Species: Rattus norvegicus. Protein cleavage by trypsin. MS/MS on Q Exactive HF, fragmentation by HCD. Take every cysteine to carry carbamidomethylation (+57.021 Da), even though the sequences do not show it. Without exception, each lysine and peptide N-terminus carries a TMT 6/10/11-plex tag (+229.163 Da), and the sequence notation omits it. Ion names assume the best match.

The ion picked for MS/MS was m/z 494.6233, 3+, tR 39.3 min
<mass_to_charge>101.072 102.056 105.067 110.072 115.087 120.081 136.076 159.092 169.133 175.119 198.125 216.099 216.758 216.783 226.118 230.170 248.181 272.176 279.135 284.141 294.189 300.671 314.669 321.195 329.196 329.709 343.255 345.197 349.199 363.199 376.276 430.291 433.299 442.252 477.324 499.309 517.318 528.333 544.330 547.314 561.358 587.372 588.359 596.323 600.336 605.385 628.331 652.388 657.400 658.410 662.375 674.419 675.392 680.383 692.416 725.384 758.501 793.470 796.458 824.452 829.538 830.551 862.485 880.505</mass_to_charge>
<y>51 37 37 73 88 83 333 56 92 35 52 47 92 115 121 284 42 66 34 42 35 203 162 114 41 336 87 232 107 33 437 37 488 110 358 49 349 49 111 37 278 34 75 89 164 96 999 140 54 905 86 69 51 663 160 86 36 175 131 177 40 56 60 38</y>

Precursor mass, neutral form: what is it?
1480.848 Da = 3 × (m/z − 1.00728).

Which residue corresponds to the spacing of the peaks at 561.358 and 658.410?
Between the peaks lies a gap of 97.052, matching proline (P), for which the residue mass is 97.053.

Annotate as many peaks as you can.
101.07 immonium Q
159.09 immonium W
198.13 int PQ-CO
226.12 int PQ
230.17 tag ion
284.14 int PW
321.20 y4-NH3²⁺
329.71 y4²⁺
345.20 b1
376.28 y1
433.30 y2
442.25 b2
544.33 y3-NH3
561.36 y3
600.34 a3
628.33 b3
658.41 y4
725.38 b4
796.46 a5
824.45 b5

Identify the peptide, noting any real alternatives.
DPWPVPQGK, 99%

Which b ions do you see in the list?
b1, b2, b3, b4 and b5.

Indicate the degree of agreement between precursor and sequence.
The deviation from the calculated m/z of 494.6221 is +2.5 ppm.